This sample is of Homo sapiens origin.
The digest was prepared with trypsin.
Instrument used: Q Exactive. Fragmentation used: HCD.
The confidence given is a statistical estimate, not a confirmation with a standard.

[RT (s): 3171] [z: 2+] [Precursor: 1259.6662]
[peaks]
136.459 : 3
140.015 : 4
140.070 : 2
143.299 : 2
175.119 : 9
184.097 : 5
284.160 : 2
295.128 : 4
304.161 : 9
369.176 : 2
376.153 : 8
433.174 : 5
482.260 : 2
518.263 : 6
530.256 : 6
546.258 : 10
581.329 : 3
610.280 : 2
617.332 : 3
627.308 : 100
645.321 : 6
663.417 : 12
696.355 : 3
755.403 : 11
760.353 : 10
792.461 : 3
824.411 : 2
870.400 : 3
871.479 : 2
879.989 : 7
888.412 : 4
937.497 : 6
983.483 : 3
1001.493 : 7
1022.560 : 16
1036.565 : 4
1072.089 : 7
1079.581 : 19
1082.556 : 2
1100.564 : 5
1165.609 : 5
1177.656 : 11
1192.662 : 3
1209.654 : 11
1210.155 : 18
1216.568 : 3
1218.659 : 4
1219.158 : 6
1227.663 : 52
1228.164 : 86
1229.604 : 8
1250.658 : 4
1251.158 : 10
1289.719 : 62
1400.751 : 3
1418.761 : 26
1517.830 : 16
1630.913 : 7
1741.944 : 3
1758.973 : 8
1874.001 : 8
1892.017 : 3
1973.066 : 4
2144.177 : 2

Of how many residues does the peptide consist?
Residue count: 22.

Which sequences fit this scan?
  K[+100.0160]M[+15.9949]GLVDQLVEPLGPGLKPPEER | 90%

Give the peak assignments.
y1 = 175.119 | y2 = 304.161 | b3-CH4SO = 369.176 | b2 = 376.153 | b3 = 433.174 | b4-CH4SO = 482.260 | a4 = 518.263 | y4 = 530.256 | b4 = 546.258 | b5-CH4SO = 581.329 | y5-NH3 = 610.280 | a5 = 617.332 | y5 = 627.308 | b5 = 645.321 | b6-CH4SO = 696.355 | y6 = 755.403 | b6 = 760.353 | b7-CH4SO = 824.411 | b7-H2O = 870.400 | y16-NH3^2+ = 871.479 | y16^2+ = 879.989 | b7 = 888.412 | y17^2+ = 937.497 | b8-H2O = 983.483 | b8 = 1001.493 | y9 = 1022.560 | b9-CH4SO = 1036.565 | y20^2+ = 1072.089 | y10 = 1079.581 | b9-H2O = 1082.556 | b9 = 1100.564 | b10-CH4SO = 1165.609 | y11 = 1192.662 | precursor-CH4SO^2+ = 1227.663 | precursor-CH4SO^2+ iso1 = 1228.164 | b10 = 1229.604 | precursor-H2O^2+ = 1250.658 | precursor-NH3^2+ = 1251.158 | y12 = 1289.719 | y13-H2O = 1400.751 | y13 = 1418.761 | y14 = 1517.830 | y15 = 1630.913 | y16-NH3 = 1741.944 | y16 = 1758.973 | y17 = 1874.001 | b17 = 1892.017 | y18 = 1973.066

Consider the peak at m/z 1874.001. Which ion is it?
The peak at m/z 1874.001 is y17: the last 17 residues (DQLVEPLGPGLKPPEER), charge 1+.